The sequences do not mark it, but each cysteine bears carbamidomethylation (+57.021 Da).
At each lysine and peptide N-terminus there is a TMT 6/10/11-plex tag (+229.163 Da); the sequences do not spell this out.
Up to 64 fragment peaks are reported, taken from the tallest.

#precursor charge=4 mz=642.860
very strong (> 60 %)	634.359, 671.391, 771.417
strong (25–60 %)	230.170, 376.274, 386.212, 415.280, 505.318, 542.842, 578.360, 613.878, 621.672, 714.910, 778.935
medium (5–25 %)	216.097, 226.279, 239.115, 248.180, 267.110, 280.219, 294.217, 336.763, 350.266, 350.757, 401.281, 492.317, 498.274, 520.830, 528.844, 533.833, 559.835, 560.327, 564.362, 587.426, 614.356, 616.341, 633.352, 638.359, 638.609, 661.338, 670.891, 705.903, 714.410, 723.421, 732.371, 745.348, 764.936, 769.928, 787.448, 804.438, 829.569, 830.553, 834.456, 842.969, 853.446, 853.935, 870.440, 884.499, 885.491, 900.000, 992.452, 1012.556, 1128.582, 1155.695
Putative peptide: KIEPGTAADSQQIHEEK
Assignment confidence: almost certain, 99%
Molecular formula: C103[13C]12H189N26[15N]3O36 | Matched intensity: 71% | Cleavages seen: 15 of 16 | Source protein: Fanconi anemia group D2 protein (FANCD2, Q9BXW9) | Order taken from the database: P4-G5
Peak labels:
| m/z | ion |
|---|---|
| 216.097 | int. SQ |
| 230.170 | tag ion |
| 239.115 | int. HE-CO |
| 267.110 | int. HE |
| 294.217 | b1++ |
| 350.757 | b2++ |
| 376.274 | y1 |
| 386.212 | y4++ |
| 415.280 | b3++ |
| 492.317 | b5++ |
| 498.274 | y6-NH3++ |
| 505.318 | y2 |
| 533.833 | b6-H2O++ |
| 542.842 | b6++ |
| 578.360 | b7++ |
| 587.426 | b1 |
| 613.878 | b8++ |
| 634.359 | y3 |
| 638.359 | p-H2O++++ |
| 638.609 | p-NH3++++ |
| 661.338 | y16+++ |
| 671.391 | b9++ |
| 705.903 | b10-H2O++ |
| 714.910 | b10++ |
| 769.928 | b11-H2O++ |
| 771.417 | y4 |
| 778.935 | b11++ |
| 834.456 | b12-NH3++ |
| 842.969 | b12++ |
| 870.440 | y14++ |
| 884.499 | y5 |
| 1012.556 | y6 |

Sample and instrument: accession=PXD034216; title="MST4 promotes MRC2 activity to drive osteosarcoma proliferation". The sample comes from Homo sapiens. Cell pellets lysed in SDT buffer, FASP trypsin digestion, TMT 6-plex labelling, high-pH reverse-phase fractionation, nanoLC C18 separation, Orbitrap data-dependent top10 HCD acquisition in positive mode. Proteins were cut into peptides with trypsin. The peptide ions were fragmented by HCD; the mass spectrometer was Orbitrap Fusion.